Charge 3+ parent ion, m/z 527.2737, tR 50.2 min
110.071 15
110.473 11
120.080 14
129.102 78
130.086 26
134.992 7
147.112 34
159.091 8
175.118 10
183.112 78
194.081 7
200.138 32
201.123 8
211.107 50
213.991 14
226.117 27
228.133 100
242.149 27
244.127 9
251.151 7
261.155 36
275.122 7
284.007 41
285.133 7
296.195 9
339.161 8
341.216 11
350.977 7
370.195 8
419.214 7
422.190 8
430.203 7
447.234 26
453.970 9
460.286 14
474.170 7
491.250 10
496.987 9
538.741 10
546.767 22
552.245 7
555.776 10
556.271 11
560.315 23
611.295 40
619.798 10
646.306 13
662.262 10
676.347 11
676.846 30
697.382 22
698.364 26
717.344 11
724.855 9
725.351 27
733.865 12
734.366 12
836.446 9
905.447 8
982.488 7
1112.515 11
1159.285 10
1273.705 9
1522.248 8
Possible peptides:
1) LNLQEFHHLWNK picked at isotope +1 - 90%
Chemical formula: C74H107N21O18
Theoretical neutral mass: 1577.8103 Da
Cleavages seen: 9 of 11
Species: Homo sapiens
Neutral mass: 1578.799 Da (M+1 peak)
Fragment matches:
110.071 immonium H
120.080 immonium F
129.102 y1-H2O
130.086 y1-NH3
147.112 y1
159.091 immonium W
200.138 a2
211.107 b2-NH3
228.133 b2
242.149 int. LQ
244.127 y2-NH3
251.151 int. HL
261.155 y2
275.122 int. HH
285.133 int. FH
341.216 b3
422.190 int. FHH
430.203 y3-NH3
447.234 y3
491.250 y7^2
546.767 y8-H2O^2
555.776 y8^2
560.315 y4
611.295 y9-NH3^2
619.798 y9^2
676.347 y10^2
676.846 y10^2 M+1
697.382 y5
724.855 y11-NH3^2
725.351 y11-NH3^2 M+1

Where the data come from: Sample organism: Homo sapiens. Proteins were subjected to digestion with trypsin. Which fragmentation method? HCD.